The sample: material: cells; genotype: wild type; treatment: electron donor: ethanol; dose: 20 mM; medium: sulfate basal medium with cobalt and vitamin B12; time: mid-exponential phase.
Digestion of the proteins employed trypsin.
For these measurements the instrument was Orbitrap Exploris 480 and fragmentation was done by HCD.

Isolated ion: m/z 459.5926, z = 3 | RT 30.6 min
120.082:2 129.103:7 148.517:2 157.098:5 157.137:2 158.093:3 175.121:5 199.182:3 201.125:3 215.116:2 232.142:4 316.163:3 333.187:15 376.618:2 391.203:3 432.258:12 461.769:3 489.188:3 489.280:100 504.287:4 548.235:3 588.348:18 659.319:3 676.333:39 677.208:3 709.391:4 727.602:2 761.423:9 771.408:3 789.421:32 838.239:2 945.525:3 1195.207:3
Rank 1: KFDIGDIVGVTGR (confident)
Mods: none | Calculated mass: 1375.7460 Da | Precursor error: +7.3 ppm | Matched intensity: 88% | Bond coverage: 9 of 12 | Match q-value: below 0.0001 | Residues whose order the peaks leave open: K1-D3, G5-D6
Fragment annotation:
120.082 2 F immonium
129.103 7 internal-VG-CO
148.517 2 ?
157.098 5 internal-VG
157.137 2 ?
158.093 3 y1-NH3
175.121 5 y1
199.182 3 ?
201.125 3 internal-VT
215.116 2 y2-NH3
232.142 4 y2
316.163 3 y3-NH3
333.187 15 y3
376.618 2 ?
391.203 3 b3
432.258 12 y4
461.769 3 ?
489.188 3 ?
489.280 100 y5
504.287 4 b4
548.235 3 ?
588.348 18 y6
659.319 3 ?
676.333 39 b6
677.208 3 ?
709.391 4 ?
727.602 2 ?
761.423 9 a7
771.408 3 b7-H2O
789.421 32 b7
838.239 2 ?
945.525 3 b9
1195.207 3 ?